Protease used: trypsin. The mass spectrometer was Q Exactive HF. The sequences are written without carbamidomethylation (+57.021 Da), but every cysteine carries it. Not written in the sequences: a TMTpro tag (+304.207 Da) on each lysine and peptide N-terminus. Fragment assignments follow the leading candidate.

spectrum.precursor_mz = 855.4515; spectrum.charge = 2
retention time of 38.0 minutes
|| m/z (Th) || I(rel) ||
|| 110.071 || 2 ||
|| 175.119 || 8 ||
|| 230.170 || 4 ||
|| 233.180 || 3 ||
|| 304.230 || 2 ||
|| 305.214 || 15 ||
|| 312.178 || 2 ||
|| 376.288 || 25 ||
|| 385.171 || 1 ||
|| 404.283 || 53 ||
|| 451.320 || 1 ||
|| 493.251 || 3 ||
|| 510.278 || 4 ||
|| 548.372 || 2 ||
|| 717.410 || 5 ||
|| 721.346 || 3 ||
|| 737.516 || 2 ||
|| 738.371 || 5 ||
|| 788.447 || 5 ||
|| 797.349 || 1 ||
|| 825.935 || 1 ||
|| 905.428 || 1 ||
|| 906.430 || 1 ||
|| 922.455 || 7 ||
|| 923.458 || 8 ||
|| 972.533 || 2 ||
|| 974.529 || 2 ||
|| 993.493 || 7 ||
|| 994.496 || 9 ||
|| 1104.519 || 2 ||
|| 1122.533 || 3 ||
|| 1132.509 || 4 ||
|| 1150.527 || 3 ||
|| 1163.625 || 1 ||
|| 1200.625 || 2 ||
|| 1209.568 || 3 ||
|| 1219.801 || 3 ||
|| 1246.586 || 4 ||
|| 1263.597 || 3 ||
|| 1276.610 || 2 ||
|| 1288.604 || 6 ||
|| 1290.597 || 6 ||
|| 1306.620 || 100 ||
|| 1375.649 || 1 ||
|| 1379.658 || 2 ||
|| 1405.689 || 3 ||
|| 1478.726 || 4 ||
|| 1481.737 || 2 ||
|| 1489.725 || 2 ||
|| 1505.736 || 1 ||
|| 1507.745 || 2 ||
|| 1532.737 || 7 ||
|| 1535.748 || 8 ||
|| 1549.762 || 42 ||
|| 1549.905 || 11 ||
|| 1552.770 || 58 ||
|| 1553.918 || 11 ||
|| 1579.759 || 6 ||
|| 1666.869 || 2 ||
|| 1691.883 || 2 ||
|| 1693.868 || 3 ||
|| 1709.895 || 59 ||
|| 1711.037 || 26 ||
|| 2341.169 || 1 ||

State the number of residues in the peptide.
Residues: 13.

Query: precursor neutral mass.
Result 1708.888 Da; calc: (m/z − 1.00728) × 2.

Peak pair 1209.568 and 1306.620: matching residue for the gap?
Here the gap is 97.052, a match for proline (P) with its residue mass of 97.053.

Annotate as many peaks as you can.
175.119: y1
312.178: y2
510.278: y4
738.371: y6
922.455: y8
993.493: y9
1122.533: y10
1209.568: y11
1306.620: y12
404.283: b1
717.410: b4
788.447: b5
972.533: b7
1200.625: b9
493.251: y4-NH3
721.346: y6-NH3
905.428: y8-NH3
1104.519: y10-H2O
1288.604: y12-H2O
376.288: a1
1709.895: precursor
385.171: internal-PSEA
110.071: imm. H
305.214: cleaved tag
906.430: y8-NH3 isotope
923.458: y8 isotope

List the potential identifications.
VPSEAPSPMPTHR
Confidence: high

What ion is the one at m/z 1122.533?
The ion observed at m/z 1122.533 is y10. It represents the last 10 residues (EAPSPMPTHR), charge 1+.

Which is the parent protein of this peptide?
Sodium-dependent neutral amino acid transporter SLC6A17 (Slc6a17, P31662), residues 680 to 692.

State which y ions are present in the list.
y1, y2, y4, y6, y8, y9, y10, y11 and y12.